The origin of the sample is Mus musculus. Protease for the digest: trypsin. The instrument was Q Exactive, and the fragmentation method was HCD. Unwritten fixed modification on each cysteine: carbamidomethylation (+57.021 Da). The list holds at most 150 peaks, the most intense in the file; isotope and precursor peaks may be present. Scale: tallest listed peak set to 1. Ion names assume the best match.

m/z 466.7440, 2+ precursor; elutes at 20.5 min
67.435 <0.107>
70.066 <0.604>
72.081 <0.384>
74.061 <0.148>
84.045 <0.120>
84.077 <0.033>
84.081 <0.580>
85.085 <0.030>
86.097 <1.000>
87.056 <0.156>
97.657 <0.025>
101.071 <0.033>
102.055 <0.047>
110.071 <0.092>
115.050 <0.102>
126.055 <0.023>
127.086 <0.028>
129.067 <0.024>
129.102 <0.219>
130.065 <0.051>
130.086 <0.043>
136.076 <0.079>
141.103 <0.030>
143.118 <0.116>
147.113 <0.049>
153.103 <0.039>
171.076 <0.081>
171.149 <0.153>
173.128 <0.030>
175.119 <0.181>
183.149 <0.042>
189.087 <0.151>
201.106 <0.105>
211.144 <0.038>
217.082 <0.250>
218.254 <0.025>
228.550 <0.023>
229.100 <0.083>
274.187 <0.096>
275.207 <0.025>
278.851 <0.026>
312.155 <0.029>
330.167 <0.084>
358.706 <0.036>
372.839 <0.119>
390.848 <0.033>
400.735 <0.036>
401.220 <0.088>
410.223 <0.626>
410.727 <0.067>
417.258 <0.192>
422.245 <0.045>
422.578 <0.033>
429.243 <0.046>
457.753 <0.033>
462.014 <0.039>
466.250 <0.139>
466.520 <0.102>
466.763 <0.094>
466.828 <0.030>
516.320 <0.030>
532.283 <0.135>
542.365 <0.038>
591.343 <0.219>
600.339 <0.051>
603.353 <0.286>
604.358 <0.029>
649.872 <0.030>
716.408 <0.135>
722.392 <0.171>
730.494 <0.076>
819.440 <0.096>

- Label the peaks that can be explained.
  175.119 y1 +R | 417.258 y2 +K[GG] | 532.283 y3 +D | 716.408 y5 +LA | 358.706 y5 2+ | 217.082 b2 +TD | 330.167 b3 +L | 312.155 b3-H2O | 74.061 a1 | 189.087 a2 | 86.097 imm L/I

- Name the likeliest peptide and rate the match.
  1. TDLADK[GG]R	confident

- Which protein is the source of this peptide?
  Ras-related protein Rab-6A (Rab6a, P35279), residues 128 to 134 (not unique: other genes encoding it, 1).